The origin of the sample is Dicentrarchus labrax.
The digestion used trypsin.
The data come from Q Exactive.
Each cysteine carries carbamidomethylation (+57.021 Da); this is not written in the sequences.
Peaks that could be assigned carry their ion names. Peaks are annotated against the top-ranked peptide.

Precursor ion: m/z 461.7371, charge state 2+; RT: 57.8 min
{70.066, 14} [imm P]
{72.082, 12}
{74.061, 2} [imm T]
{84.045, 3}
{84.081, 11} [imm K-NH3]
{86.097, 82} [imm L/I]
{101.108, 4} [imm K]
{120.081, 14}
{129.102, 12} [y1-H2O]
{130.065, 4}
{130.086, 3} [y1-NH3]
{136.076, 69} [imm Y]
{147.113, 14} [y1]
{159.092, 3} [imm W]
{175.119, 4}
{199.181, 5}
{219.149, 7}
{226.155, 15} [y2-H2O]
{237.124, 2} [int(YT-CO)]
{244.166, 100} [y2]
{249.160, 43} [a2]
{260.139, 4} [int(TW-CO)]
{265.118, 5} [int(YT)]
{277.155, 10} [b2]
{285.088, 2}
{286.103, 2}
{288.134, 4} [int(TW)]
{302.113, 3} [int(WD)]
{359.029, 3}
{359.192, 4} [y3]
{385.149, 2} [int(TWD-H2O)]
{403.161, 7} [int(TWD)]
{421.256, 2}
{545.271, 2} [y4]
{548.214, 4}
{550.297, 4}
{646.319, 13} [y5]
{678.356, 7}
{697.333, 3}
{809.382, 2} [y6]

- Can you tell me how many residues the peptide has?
  The peptide is 7 residues long.

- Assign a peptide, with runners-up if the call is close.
  LYTWDPK [0.99]

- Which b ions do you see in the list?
  b2.

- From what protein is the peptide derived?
  Cytoplasmic aconitate hydratase (A0A8C4E7S4), residues 649 to 655; the same sequence is also encoded elsewhere (other genes: 5).

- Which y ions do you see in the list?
  y1, y2, y3, y4, y5 and y6.